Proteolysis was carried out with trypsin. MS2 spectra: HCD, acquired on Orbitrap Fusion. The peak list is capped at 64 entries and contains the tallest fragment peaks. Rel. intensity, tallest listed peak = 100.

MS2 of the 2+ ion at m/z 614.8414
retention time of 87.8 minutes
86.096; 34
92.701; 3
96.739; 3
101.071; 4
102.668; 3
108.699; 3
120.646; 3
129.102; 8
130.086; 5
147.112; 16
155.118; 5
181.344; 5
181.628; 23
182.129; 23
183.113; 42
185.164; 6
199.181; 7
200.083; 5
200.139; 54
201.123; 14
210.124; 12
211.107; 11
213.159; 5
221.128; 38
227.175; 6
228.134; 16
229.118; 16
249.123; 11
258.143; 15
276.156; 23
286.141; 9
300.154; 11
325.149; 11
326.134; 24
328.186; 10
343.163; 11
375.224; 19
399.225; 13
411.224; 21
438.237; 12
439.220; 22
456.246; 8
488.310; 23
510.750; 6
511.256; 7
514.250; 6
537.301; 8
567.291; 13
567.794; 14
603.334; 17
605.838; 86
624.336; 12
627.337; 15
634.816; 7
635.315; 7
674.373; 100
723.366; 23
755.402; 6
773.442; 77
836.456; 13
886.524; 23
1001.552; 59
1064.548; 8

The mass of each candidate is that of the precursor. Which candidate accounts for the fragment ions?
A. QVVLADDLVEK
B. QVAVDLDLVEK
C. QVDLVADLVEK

C: QVDLVADLVEK.

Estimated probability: 0.99
What each peak is:
674.373,y6
605.838,prec-H2O^2+
773.442,y7
1001.552,y9
200.139,a2
86.096,imm(L/I)
326.134,b3-NH3
886.524,y8
276.156,y2
723.366,b7-H2O
488.310,y4
439.220,b4-NH3
375.224,y3
603.334,y5
228.134,b2
229.118,int DL
147.112,y1
258.143,y2-H2O
201.123,int DL-CO
836.456,b8-H2O
399.225,int DLVA
210.124,b2-H2O
438.237,b4-H2O
343.163,b3
325.149,b3-H2O
300.154,int ADL
211.107,b2-NH3
328.186,int VDL
286.141,int VAD
129.102,y1-H2O
537.301,b5-H2O
456.246,b4
185.164,int LV-CO
213.159,int LV
130.086,y1-NH3
101.071,a1